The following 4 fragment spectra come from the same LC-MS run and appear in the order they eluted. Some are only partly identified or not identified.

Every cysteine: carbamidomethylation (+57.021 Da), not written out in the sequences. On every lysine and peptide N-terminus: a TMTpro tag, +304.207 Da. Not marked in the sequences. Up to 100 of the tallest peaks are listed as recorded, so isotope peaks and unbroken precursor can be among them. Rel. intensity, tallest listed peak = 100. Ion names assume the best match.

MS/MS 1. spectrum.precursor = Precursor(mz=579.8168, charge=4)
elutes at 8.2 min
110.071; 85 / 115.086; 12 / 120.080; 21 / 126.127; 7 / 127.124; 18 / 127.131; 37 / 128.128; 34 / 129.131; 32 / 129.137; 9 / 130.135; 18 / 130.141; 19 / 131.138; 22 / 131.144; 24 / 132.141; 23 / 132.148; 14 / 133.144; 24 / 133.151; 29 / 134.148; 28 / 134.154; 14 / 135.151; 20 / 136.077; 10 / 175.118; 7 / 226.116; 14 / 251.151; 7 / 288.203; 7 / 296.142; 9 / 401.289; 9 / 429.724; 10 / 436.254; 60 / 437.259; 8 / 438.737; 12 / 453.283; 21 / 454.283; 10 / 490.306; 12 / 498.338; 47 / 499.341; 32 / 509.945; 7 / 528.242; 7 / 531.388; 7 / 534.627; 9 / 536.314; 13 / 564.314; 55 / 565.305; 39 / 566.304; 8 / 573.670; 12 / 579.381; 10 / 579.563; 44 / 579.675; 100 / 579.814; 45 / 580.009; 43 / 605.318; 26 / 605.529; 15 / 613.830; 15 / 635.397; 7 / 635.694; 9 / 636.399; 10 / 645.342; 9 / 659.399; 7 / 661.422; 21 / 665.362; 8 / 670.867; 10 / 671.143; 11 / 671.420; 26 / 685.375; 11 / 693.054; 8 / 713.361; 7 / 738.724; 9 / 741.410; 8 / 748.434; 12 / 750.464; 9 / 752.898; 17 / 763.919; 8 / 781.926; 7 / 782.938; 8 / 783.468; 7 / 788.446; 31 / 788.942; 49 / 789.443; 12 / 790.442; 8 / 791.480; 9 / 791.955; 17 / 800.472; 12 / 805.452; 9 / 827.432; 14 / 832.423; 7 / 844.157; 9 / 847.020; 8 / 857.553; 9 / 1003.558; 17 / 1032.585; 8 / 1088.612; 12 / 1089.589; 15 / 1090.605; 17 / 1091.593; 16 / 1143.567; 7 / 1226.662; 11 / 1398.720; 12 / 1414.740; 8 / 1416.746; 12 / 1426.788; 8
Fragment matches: 175.118 y1+ +R | 288.203 y2+ +L | 401.289 y3+ +L | 498.338 y4+ +P | 635.397 y5+ +H | 1089.589 y9+ | 1226.662 y10+ +H | 613.830 y10++ | 827.432 y14++ | 436.254 b1+ +M | 564.314 b2+ +Q | 1088.612 b7+ | 685.375 b10++ +HSG | 605.318 y10-NH3++ | 536.314 a2+ | 110.071 Imm-H | 120.080 Imm-F | 136.077 Imm-Y | 126.127 reporter | 127.124 reporter | 127.131 reporter | 128.128 reporter | 129.131 reporter | 129.137 reporter | 130.135 reporter | 130.141 reporter | 131.138 reporter | 131.144 reporter | 132.141 reporter | 132.148 reporter | 133.144 reporter | 133.151 reporter | 134.148 reporter | 134.154 reporter | 135.151 reporter | 437.259 b1+ isotope | 499.341 y4+ isotope | 636.399 y5+ isotope
Match: MQPQSVLHSGYFHPLLR with an M+2 precursor (99%)
Monoisotopic mass: 2313.2377 Da
Matched intensity: 47%
Cleavages seen: 11 of 16
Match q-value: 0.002
Protein match: Delta-aminolevulinic acid dehydratase (ALAD, P13716)

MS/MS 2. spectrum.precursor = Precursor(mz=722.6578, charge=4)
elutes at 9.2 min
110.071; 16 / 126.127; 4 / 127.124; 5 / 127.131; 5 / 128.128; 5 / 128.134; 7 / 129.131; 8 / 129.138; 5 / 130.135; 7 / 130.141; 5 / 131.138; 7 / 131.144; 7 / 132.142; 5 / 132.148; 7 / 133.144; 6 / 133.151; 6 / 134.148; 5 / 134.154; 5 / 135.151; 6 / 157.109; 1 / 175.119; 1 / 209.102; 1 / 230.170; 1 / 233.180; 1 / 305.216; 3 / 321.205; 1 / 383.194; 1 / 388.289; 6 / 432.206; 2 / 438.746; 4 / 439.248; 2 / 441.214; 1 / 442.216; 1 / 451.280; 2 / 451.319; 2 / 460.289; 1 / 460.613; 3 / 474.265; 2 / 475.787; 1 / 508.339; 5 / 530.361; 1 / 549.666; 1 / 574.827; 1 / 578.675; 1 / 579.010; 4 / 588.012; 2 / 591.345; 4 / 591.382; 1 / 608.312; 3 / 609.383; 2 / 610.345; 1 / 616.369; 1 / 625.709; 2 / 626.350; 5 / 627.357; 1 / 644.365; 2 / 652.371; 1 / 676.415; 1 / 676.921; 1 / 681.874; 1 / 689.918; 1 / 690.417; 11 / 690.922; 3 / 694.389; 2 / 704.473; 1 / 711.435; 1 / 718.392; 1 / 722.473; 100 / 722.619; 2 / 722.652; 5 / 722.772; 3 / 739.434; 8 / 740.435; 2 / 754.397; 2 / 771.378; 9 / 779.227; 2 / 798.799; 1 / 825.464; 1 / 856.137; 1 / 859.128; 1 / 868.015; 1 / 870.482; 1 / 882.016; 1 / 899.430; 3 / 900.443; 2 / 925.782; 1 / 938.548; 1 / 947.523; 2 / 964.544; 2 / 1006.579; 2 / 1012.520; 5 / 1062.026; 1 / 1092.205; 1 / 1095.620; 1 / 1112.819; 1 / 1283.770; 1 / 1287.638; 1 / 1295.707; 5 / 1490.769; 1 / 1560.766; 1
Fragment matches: 175.119 y1+ +R | 608.312 y6+ | 771.378 y7+ +Y | 899.430 y8+ +Q | 1012.520 y9+ +L | 1295.707 y12+ +GLI | 754.397 y14++ +PN[Deamidated] | 626.350 b3+ +YSA | 739.434 b4+ +L | 438.746 b5++ +H | 947.523 b6+ +A | 474.265 b6++ | 690.417 b7++ +K | 460.613 b7+++ | 588.012 b11+++ | 625.709 b12+++ +I | 157.109 y1-H2O+ | 441.214 y8-H2O++ | 1490.769 y14-NH3+ | 711.435 a4+ | 209.102 internal HA | 383.194 internal PN[Deamidated]GL | 530.361 internal KP | 110.071 Imm-H | 305.216 cleaved tag | 126.127 reporter | 127.124 reporter | 127.131 reporter | 128.128 reporter | 128.134 reporter | 129.131 reporter | 129.138 reporter | 130.135 reporter | 130.141 reporter | 131.138 reporter | 131.144 reporter | 132.142 reporter | 132.148 reporter | 133.144 reporter | 133.151 reporter | 134.148 reporter | 134.154 reporter | 135.151 reporter | 439.248 b5++ isotope | 627.357 b3+ isotope | 690.922 b7++ isotope | 740.435 b4+ isotope
Match: YSALHAKPN[Deamidated]GLILQYGTAGFR with an M+1 precursor (90%)
Monoisotopic mass: 2885.6049 Da
Matched intensity: 52%
Cleavages seen: 12 of 20
Protein match: Phosphoacetylglucosamine mutase (PGM3, O95394)

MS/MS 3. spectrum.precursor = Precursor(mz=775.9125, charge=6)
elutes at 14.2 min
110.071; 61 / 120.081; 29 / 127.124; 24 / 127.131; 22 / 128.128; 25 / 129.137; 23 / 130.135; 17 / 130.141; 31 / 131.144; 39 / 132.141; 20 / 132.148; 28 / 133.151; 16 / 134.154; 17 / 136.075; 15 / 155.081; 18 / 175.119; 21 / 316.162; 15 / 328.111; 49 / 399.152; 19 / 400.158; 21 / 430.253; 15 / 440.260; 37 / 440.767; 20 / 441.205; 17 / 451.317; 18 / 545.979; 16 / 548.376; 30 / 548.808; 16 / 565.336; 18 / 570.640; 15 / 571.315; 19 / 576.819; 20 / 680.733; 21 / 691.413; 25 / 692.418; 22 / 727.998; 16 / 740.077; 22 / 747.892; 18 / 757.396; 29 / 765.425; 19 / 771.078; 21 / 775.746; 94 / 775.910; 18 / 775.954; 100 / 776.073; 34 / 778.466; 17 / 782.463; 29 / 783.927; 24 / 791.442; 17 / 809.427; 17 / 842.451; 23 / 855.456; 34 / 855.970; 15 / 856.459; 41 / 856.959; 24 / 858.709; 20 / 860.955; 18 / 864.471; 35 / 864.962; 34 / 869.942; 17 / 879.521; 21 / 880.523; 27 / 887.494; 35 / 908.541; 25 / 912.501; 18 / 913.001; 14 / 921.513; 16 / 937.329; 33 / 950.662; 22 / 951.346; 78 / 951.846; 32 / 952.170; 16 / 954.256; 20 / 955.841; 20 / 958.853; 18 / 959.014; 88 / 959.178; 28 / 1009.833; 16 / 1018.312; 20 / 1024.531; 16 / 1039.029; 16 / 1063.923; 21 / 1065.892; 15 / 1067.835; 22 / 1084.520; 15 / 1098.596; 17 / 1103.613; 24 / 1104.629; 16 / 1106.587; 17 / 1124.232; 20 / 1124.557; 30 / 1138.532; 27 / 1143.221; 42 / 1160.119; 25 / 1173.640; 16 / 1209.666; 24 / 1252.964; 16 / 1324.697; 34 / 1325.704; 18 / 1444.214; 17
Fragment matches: 175.119 y1+ +R | 782.463 y6+ | 879.521 y7+ +P | 440.260 y7++ | 778.466 y14++ | 908.541 y16++ +FL | 1173.640 y21++ | 110.071 Imm-H | 120.081 Imm-F | 136.075 Imm-Y | 127.124 reporter | 127.131 reporter | 128.128 reporter | 129.137 reporter | 130.135 reporter | 130.141 reporter | 131.144 reporter | 132.141 reporter | 132.148 reporter | 133.151 reporter | 134.154 reporter | 880.523 y7+ isotope
Match: AM[Oxidation]AVLTDHPYASLTLPDDAAADCLFLRPGLPGVPPFLLHR with an M+2 precursor (35%)

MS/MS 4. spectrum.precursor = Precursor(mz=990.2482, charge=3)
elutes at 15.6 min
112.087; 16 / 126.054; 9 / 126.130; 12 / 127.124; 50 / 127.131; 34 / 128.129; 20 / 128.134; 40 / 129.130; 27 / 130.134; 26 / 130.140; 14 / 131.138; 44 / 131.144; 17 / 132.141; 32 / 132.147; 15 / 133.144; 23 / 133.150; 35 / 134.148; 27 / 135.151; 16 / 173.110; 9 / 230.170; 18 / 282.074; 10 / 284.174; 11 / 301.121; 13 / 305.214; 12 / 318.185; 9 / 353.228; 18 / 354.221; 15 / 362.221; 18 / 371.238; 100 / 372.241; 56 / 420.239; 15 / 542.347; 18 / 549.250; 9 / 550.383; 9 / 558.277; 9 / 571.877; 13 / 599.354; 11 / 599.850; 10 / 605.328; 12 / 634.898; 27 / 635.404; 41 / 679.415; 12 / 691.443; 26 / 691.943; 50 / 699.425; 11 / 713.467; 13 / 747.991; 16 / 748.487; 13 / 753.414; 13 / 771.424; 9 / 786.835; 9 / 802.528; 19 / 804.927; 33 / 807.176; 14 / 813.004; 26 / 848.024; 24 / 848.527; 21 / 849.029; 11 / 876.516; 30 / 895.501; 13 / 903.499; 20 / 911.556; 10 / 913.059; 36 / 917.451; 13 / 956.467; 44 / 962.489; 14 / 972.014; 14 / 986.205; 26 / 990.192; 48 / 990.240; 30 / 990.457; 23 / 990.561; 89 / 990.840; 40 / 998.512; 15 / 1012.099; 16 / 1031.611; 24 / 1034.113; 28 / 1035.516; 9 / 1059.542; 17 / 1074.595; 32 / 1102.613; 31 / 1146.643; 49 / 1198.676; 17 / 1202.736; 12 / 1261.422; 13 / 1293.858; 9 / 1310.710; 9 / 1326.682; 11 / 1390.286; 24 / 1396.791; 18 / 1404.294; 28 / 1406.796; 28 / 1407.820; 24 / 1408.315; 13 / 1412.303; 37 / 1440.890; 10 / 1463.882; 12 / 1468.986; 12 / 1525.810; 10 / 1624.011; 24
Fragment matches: 371.238 y3+ +PVR | 599.354 y5+ +ID | 1074.595 y10+ | 634.898 b10++ | 691.443 b11++ +L | 747.991 b12++ +L | 1624.011 b13+ +E | 848.024 b14++ +A | 353.228 y3-H2O+ | 713.467 b4-NH3+ | 112.087 Imm-R-NH3 | 305.214 cleaved tag | 126.130 reporter | 127.124 reporter | 127.131 reporter | 128.129 reporter | 128.134 reporter | 129.130 reporter | 130.134 reporter | 130.140 reporter | 131.138 reporter | 131.144 reporter | 132.141 reporter | 132.147 reporter | 133.144 reporter | 133.150 reporter | 134.148 reporter | 135.151 reporter | 372.241 y3+ isotope | 635.404 b10++ isotope | 691.943 b11++ isotope | 748.487 b12++ isotope | 848.527 b14++ isotope | 849.029 b14++ 2nd isotope
Match: GVLRPGTALVLLEAQAATGFVIDPVR with an M+1 precursor (85%)
Monoisotopic mass: 2966.7242 Da
Matched intensity: 42%
Cleavages seen: 8 of 25
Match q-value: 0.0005
Protein match: Epiplakin (EPPK1, P58107)

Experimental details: The material is from Homo sapiens. Conditions of this sample: run type: fraction series; material: spinal cord tissue; extract: high-pH reversed-phase peptide fraction; fraction: 28. Enzymatic digestion was performed using trypsin. Peptides were fragmented with HCD and the spectra were recorded on Orbitrap Astral.